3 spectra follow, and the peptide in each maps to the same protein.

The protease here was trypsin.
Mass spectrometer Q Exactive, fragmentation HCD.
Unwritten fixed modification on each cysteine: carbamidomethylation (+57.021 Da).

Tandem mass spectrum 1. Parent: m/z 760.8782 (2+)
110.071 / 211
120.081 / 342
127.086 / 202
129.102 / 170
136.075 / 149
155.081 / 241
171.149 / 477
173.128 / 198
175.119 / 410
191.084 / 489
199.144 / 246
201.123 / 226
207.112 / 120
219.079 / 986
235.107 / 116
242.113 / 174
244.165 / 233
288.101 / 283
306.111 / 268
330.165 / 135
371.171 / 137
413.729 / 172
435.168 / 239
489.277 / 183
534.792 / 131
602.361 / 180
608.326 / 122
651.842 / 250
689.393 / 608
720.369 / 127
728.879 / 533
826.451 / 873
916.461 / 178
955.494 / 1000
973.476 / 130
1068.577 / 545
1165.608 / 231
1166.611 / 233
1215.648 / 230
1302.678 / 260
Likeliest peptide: M[Oxidation]ASFIEHSINSIR
Certainty: 0.99
Other possibilities: none
Identified fragments:
175.119 → y1
489.277 → y4
602.361 → y5
689.393 → y6
826.451 → y7
413.729 → y7(2+)
955.494 → y8
1068.577 → y9
534.792 → y9(2+)
1215.648 → y10
608.326 → y10(2+)
1302.678 → y11
651.842 → y11(2+)
219.079 → b2
306.111 → b3
155.081 → b2-CH4SO
242.113 → b3-CH4SO
288.101 → b3-H2O
435.168 → b4-H2O
191.084 → a2
728.879 → prec-CH4SO(2+)
173.128 → SI-CO internal
201.123 → SI internal
207.112 → SF-CO internal
235.107 → SF internal
110.071 → Imm-H
120.081 → Imm-F

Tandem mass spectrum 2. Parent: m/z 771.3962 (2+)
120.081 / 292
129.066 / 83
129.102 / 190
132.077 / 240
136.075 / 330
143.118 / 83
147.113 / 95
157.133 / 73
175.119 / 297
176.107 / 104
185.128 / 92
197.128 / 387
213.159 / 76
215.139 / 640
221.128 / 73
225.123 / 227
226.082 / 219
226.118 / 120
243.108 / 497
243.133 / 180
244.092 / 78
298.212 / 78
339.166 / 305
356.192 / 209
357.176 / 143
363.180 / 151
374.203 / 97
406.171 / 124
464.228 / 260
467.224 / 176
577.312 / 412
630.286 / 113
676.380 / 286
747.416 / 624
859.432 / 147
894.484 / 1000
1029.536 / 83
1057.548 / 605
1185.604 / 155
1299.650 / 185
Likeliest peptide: EINQYFAVLTGMR
Certainty: 0.99
Other possibilities: none
Identified fragments:
175.119 → y1
363.180 → y3
464.228 → y4
577.312 → y5
676.380 → y6
747.416 → y7
894.484 → y8
1057.548 → y9
1185.604 → y10
1299.650 → y11
243.133 → b2
357.176 → b3
225.123 → b2-H2O
339.166 → b3-H2O
467.224 → b4-H2O
630.286 → b5-H2O
215.139 → a2
213.159 → VL internal
243.108 → NQ internal
356.192 → INQ internal
406.171 → NQY internal
120.081 → Imm-F
136.075 → Imm-Y

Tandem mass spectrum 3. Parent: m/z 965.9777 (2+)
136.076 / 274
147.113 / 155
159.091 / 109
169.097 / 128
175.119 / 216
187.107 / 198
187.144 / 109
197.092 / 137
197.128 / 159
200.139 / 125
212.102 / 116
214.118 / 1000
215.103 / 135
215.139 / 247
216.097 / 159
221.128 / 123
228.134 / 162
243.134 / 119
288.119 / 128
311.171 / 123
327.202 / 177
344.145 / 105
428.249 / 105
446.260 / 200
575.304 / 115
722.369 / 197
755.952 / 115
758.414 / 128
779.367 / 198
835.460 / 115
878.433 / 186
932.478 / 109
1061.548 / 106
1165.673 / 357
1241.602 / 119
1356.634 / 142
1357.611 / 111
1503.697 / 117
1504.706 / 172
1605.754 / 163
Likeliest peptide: VNITFDTSSMLFEGIEK
Certainty: 0.99
Other possibilities: none
Identified fragments:
147.113 → y1
446.260 → y4
575.304 → y5
722.369 → y6
835.460 → y7
1241.602 → y11
1503.697 → y13
214.118 → b2
327.202 → b3
428.249 → b4
878.433 → b8
1356.634 → b12
197.092 → b2-NH3
1504.706 → y13+i

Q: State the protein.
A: GMP synthase [glutamine-hydrolyzing] (guaA, A3DCD4, Acetivibrio thermocellus).

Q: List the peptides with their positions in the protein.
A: VNITFDTSSMLFEGIEK (107-123), MASFIEHSINSIR (198-210), EINQYFAVLTGMR (429-441).

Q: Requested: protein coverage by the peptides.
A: They account for 43 of the protein's 511 residues (8%).